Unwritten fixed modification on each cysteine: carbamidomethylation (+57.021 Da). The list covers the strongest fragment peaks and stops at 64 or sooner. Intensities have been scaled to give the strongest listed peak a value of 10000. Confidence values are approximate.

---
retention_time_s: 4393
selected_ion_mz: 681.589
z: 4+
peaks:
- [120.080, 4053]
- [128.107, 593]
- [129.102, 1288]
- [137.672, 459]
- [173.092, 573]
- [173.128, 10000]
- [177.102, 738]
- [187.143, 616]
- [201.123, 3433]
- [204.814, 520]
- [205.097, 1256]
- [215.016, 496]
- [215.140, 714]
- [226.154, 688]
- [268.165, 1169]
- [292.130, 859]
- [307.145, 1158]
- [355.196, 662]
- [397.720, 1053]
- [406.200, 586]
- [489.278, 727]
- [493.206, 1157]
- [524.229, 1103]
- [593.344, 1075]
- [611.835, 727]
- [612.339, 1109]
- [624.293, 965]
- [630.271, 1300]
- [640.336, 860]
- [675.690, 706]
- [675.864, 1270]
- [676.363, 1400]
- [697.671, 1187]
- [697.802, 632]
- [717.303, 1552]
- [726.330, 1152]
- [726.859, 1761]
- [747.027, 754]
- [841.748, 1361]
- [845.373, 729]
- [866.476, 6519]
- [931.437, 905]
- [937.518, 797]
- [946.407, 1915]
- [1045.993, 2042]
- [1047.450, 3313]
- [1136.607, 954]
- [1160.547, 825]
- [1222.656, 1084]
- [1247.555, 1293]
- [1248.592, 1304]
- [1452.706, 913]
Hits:
  TVATLFPKEEGVGFSLTTQSHGECK 0.99
Formula: C119H187N31O40S
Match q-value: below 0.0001
Protein match: Nuclear factor NF7 (TGME49_248810, S8ES02)
Position in protein: 2-26
Species: Toxoplasma gondii
Precursor neutral mass: 2722.327 Da
Order not shown by the fragments: T1-V2, A3-F6, P7-V12, G13-F14, G22-E23, C24-K25
Peak labels: a2 (173.128), immonium F (120.080), b2 (201.123), y9 (1047.450), y19^2 (1045.993), y8 (946.407), y6 (717.303), y23^3 (841.748), y5 (630.271), y11 (1247.555), y1-H2O (129.102), int(GF) (205.097), y19^3 (697.671), y2 (307.145), y4 (493.206), y13^2 (726.330), y9^2 (524.229), y11^2 (624.293), int(PKEEGV) (640.336), int(GFS) (292.130), y10 (1160.547), int(GF-CO) (177.102), y7 (845.373), int(TL) (215.140), int(PK) (226.154), b4-H2O (355.196), int(TL-CO) (187.143), int(AT) (173.092)

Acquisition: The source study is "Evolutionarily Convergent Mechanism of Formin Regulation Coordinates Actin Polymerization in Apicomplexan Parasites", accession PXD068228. The sample was taken from Toxoplasma gondii ME49. Experimental condition: strain: ME49; extract: in-gel tryptic digest. The protease used was trypsin. The mass spectrometer used for acquisition was Orbitrap Eclipse.